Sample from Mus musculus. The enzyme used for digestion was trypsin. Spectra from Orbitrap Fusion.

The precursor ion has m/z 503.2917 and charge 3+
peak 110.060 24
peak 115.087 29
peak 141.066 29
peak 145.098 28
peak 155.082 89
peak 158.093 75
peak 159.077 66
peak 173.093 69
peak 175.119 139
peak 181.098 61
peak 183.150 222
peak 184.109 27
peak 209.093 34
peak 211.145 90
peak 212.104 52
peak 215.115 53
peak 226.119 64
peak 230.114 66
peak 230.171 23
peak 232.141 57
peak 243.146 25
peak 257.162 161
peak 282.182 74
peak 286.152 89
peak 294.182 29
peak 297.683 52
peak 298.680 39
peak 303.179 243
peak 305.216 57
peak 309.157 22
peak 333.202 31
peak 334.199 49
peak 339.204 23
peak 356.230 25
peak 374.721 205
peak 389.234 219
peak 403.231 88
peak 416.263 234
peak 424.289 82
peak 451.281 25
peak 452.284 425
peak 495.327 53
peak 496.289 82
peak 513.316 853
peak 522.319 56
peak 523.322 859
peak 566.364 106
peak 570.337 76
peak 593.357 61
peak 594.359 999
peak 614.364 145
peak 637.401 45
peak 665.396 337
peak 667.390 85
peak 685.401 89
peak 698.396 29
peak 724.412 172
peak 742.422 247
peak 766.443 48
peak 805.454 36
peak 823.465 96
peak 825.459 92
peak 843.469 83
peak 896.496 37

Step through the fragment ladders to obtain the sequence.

Precursor (3+) at m/z 503.2917: neutral mass 1506.853 Da.

y ladder (C-terminus first), start = water + proton (19.018):
y1 175.119: +156.101 = R
y2 232.141: +57.022 = G
y3 303.179: +71.038 = A
y4 416.263: +113.084 = L/I
y5 513.316: +97.053 = P
y6 614.364: +101.048 = T
y7 685.401: +71.037 = A
y8 742.422: +57.021 = G
y9 843.469: +101.047 = T
Spacing between the final y ion and MH+: 664.39 = a gap of unknown composition

The b ions, taken from the N-terminus, build up from a proton (1.007):
b1 452.284: +451.277 = F with the terminal +304.21
b2 523.322: +71.038 = A
b3 594.359: +71.037 = A
b4 665.396: +71.037 = A
b5 766.443: +101.047 = T
b6 823.465: +57.022 = G

Sequence matched: [+304.2071]-FAAATGATPIAGR (theoretical mass 1506.848 Da). These steps cannot tell L from I.

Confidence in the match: 0.99
Assignments:
| m/z | ion |
|---|---|
| 141.066 | int(TG-H2O) |
| 145.098 | int(AT-CO) |
| 155.082 | int(AT-H2O) |
| 158.093 | y1-NH3+ |
| 159.077 | int(TG) |
| 173.093 | int(AT) |
| 175.119 | y1+ |
| 183.150 | int(PI-CO) |
| 211.145 | int(PI) |
| 212.104 | int(ATG-H2O) |
| 215.115 | y2-NH3+ |
| 230.114 | int(ATG) |
| 232.141 | y2+ |
| 257.162 | y5++ |
| 282.182 | int(PIA) |
| 286.152 | y3-NH3+ |
| 298.680 | y6-H2O++ |
| 303.179 | y3+ |
| 305.216 | cleaved tag |
| 334.199 | y7-H2O++ |
| 339.204 | int(PIAG) |
| 416.263 | y4+ |
| 424.289 | a1+ |
| 452.284 | b1+ |
| 495.327 | a2+ |
| 496.289 | y5-NH3+ |
| 513.316 | y5+ |
| 523.322 | b2+ |
| 566.364 | a3+ |
| 594.359 | b3+ |
| 614.364 | y6+ |
| 637.401 | a4+ |
| 665.396 | b4+ |
| 667.390 | y7-H2O+ |
| 685.401 | y7+ |
| 724.412 | y8-H2O+ |
| 742.422 | y8+ |
| 766.443 | b5+ |
| 805.454 | b6-H2O+ |
| 823.465 | b6+ |
| 825.459 | y9-H2O+ |
| 843.469 | y9+ |
| 896.496 | y10-H2O+ |